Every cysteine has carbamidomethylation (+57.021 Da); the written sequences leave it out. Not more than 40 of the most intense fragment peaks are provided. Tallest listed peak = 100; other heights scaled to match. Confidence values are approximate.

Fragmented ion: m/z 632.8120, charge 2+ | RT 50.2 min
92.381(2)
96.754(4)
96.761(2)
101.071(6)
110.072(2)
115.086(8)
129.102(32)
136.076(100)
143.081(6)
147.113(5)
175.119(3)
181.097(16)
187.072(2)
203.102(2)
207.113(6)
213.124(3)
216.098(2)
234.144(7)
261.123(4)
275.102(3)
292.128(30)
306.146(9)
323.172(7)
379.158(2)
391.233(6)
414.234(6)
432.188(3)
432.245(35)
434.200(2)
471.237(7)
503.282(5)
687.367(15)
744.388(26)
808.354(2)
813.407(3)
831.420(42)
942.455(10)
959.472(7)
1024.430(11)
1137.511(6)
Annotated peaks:
147.113 y1 +K
234.144 y2 +S
432.245 y4 +PT
503.282 y5 +A
687.367 y7 +PS
744.388 y8 +G
831.420 y9 +S
959.472 y10 +Q
143.081 b2 +AA
306.146 b3 +Y
434.200 b4 +Q
129.102 y1-H2O
414.234 y4-H2O
813.407 y9-H2O
942.455 y10-NH3
471.237 y10-H2O 2+
115.086 a2
216.098 internal QS
292.128 internal YQ
379.158 internal YQS
101.071 imm Q
136.076 imm Y
Top candidate: AAYQSGPSAPTSK
Match confidence: 99%
Not ruled out: -
Formula: C54H85N15O20
Mass error: -0.1 ppm
Bond coverage: 9 of 12
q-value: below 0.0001
Observed mass: 1263.609 Da
Order taken from the database: P7-S8, P10-T11

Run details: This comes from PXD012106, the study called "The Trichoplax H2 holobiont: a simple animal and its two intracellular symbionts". Species: Trichoplax sp. H2. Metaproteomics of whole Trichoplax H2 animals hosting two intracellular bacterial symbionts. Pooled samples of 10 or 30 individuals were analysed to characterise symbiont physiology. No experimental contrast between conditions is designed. Sample conditions: material: whole animals. Enzymatic digestion was performed using trypsin. Instrument = Q Exactive; fragmentation = HCD.